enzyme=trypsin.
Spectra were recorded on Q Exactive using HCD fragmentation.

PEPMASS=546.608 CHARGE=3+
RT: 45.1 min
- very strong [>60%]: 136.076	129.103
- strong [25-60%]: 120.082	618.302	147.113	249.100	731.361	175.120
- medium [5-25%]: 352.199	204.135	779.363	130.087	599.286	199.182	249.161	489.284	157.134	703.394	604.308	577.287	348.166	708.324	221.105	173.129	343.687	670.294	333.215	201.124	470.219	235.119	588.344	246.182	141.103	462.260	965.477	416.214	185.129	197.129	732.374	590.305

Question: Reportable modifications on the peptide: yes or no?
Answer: No modification to report.

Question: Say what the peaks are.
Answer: 147.11 = y1 +K, 246.18 = y2 +V, 333.22 = y3 +S, 462.26 = y4 +E, 577.29 = y5 +D, 708.32 = y6 +M, 779.36 = y7 +A, 618.30 = b5, 129.10 = y1-H2O, 130.09 = y1-NH3, 590.31 = a5, 120.08 = imm. F

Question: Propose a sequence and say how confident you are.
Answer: FARENLQAMDESVK
Assignment confidence: 99%